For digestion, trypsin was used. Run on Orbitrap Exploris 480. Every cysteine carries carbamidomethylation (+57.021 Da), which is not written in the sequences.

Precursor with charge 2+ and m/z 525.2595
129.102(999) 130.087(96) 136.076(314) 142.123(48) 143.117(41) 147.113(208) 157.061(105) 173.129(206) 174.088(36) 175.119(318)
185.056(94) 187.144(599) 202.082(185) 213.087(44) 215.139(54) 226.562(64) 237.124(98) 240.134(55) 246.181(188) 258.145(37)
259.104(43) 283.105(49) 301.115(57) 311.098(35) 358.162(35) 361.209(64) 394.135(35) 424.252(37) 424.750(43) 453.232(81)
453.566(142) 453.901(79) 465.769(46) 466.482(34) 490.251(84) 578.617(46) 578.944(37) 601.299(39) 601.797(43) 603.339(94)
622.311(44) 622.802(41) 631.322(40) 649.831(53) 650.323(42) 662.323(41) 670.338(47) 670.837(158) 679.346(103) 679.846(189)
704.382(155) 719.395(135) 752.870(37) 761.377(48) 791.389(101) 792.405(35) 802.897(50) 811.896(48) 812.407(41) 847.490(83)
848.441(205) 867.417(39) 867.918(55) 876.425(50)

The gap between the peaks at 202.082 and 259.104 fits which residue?
Gap: 57.022 | Match: glycine (G) | Residue mass: 57.021

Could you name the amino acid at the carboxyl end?
It is lysine (K).

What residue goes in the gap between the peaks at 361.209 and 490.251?
With a residue mass of 129.043, glutamate (E) matches the gap of 129.042.

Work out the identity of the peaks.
[(147.113, "y(1) +K"), (246.181, "y(2) +V"), (361.209, "y(3) +D"), (490.251, "y(4) +E"), (603.339, "y(5) +L"), (704.382, "y(6) +T"), (848.441, "y(8) +GS"), (202.082, "b(2) +SN"), (259.104, "b(3) +G"), (129.102, "y(1)-H2O"), (130.087, "y(1)-NH3"), (185.056, "b(2)-NH3"), (174.088, "a(2)"), (358.162, "int LED")]

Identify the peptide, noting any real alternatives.
- SNGSTLEDVK [almost certain, 99%]

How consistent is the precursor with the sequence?
By calculation the m/z is 525.2591, which means an error of +0.7 ppm.

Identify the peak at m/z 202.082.
The identity of the m/z 202.082 peak is b(2): the first 2 residues (SN), charge 1+.

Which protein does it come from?
Glycine--tRNA ligase beta subunit (glyS, H9UCQ5), residues 95 to 104.

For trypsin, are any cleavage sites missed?
The peptide contains none.